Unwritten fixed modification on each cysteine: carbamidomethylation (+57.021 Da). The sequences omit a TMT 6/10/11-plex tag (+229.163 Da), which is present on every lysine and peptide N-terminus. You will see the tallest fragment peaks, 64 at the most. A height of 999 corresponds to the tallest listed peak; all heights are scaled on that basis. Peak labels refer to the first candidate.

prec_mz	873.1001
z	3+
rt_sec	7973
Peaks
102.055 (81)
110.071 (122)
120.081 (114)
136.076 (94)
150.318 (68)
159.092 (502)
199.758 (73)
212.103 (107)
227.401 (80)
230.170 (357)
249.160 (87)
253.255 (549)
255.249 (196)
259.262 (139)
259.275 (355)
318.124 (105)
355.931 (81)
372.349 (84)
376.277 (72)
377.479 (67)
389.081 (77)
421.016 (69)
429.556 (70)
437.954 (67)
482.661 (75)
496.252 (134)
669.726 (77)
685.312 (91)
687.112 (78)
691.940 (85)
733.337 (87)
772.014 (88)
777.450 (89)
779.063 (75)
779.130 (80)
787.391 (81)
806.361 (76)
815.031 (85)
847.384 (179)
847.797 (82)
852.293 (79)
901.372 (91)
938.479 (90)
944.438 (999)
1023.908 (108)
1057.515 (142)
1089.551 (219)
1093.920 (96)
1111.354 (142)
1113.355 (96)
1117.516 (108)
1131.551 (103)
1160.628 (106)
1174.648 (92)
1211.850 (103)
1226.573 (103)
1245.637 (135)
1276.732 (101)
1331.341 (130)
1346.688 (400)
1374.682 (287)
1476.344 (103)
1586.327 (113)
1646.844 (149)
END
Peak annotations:
m/z 733.34: y7
m/z 847.38: y8
m/z 944.44: y9
m/z 1057.52: y10
m/z 1089.55: b7
m/z 1245.64: b9
m/z 1374.68: b10
m/z 318.12: y2-NH3
m/z 1226.57: y11-NH3
m/z 1346.69: a10
m/z 496.25: int(PNVNA)
m/z 102.06: imm(E)
m/z 159.09: imm(W)
m/z 230.17: cleaved tag
Top candidate: RWEATSEVGEWIPNVNAGGCR (prob. 0.90)
PTMs: only the fixed ones; Elemental formula: C110[13C]4H174N33[15N]O35S; Theoretical neutral mass: 2616.2706 Da; Precursor mass error: +3.0 ppm; Taxon: Mytilus galloprovincialis; Measured neutral mass: 2616.278 Da

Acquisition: Origin (species): Mytilus galloprovincialis. Sample details: run type: fraction series; material: hemocytes; tmt mix: 5 control and 5 Vibrio splendidus infected pools; fraction: high pH fraction 6. The protease here was trypsin. Mass spectrometer used: LTQ Orbitrap Elite.